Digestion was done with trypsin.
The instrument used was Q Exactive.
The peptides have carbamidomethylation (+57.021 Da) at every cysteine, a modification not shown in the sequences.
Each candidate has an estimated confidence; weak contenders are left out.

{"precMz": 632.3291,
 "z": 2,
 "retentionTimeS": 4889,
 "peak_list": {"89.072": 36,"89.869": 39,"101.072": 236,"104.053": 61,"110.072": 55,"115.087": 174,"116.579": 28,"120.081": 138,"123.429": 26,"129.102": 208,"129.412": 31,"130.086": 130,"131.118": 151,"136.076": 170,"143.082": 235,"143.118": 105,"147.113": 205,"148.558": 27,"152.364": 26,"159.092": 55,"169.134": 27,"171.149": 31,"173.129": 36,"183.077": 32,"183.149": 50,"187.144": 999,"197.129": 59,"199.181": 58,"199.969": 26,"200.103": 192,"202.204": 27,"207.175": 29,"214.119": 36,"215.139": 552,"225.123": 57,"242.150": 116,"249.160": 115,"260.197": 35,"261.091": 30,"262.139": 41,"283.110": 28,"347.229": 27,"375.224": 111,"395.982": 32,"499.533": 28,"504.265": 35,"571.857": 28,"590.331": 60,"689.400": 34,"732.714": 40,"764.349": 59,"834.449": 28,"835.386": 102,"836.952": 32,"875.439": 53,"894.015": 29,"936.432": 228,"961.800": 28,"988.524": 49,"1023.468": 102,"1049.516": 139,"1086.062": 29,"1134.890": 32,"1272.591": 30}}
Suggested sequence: TLITAMEELDK
Certainty: 99%
Runners-up: none found
Formula: C54H94N12O20S | Mass error: +0.7 ppm | Explained intensity: 49% | Precursor neutral mass: 1262.644 Da | Residues the ladder does not order: T1-L2, M6-E7
Ion assignments: y1 147.113; y2 262.139; y3 375.224; y4 504.265; y6 764.349; y7 835.386; y8 936.432; y9 1049.516; b2 215.139; y1-H2O 129.102; y1-NH3 130.086; b2-H2O 197.129; a2 187.144; internal ME 261.091; imm M 104.053